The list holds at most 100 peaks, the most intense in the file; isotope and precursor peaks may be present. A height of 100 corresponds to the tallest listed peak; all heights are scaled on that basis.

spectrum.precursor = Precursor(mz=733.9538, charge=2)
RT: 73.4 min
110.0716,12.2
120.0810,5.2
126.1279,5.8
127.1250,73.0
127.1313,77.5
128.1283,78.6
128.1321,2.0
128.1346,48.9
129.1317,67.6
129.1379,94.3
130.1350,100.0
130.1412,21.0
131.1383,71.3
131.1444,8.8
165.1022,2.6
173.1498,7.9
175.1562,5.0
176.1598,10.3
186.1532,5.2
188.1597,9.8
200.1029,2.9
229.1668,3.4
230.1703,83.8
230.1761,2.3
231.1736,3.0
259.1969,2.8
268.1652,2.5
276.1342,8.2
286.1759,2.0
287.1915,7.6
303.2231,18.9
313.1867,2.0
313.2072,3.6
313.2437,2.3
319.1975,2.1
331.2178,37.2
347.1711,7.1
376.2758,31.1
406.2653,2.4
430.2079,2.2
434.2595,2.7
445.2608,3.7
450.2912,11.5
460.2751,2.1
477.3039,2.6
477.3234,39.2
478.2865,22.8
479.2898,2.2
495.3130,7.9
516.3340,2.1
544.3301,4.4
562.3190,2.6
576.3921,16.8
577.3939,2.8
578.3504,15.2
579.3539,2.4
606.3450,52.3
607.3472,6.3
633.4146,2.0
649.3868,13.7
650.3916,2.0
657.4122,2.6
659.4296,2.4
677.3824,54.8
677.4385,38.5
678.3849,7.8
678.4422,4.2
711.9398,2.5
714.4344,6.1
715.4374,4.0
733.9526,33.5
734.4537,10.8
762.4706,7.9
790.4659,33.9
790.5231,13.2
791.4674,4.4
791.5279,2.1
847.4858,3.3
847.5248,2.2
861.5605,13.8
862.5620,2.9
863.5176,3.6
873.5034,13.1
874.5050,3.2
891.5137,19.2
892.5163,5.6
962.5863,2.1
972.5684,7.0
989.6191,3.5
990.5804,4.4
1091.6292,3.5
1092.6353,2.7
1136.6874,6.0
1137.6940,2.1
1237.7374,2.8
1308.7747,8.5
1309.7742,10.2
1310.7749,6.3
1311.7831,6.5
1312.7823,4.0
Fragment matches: y1 at 376.2758; y2 at 477.3234; y3 at 576.3921; y4 at 677.4385; y5 at 790.5231; y6 at 861.5605; y7 at 989.6191; y7++ at 495.3130; y8 at 1136.6874; b1 at 331.2178; b2 at 478.2865; b3 at 606.3450; b4 at 677.3824; b5 at 790.4659; b6 at 891.5137; b7 at 990.5804; b8 at 1091.6292; y4-H2O at 659.4296; b2-H2O at 460.2751; b6-H2O at 873.5034; b7-H2O at 972.5684; a1 at 303.2231; a2 at 450.2912; a3 at 578.3504; a4 at 649.3868; a5 at 762.4706; a6 at 863.5176; a7 at 962.5863; prec++ at 733.9526; QA internal at 200.1029; AIT-H2O internal at 268.1652; FQ internal at 276.1342; AIT internal at 286.1759; QAI internal at 313.1867; FQA internal at 347.1711; imm(F) at 120.0810; intact tag at 230.1703; tag reporter at 126.1279; tag reporter at 127.1250; tag reporter at 127.1313; tag reporter at 128.1283; tag reporter at 128.1321; tag reporter at 128.1346; tag reporter at 129.1317; tag reporter at 129.1379; tag reporter at 130.1350; tag reporter at 130.1412; tag reporter at 131.1383; tag reporter at 131.1444; intact tag isotope at 231.1736; b2 isotope at 479.2898; y3 isotope at 577.3939; a3 isotope at 579.3539; b3 isotope at 607.3472; a4 isotope at 650.3916; b4 isotope at 678.3849; y4 isotope at 678.4422; prec++ isotope at 734.4537; b5 isotope at 791.4674; y5 isotope at 791.5279; y6 isotope at 862.5620; b6-H2O isotope at 874.5050; b6 isotope at 892.5163; b8 isotope at 1092.6353; y8 isotope at 1137.6940
Possible sequences:
  [TMT6plex]-TFQAITVTK[TMT6plex] (99%)
Error: +1.4 ppm; Organism: Homo sapiens; Neutral mass: 1465.893 Da; Stretches of unproven order: none

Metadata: Taxon: Homo sapiens. The sample: run type: fraction series; material: cells; fraction: 7. Peptides were produced with trypsin as the protease. Fragmentation by HCD; spectra measured on Q Exactive HF.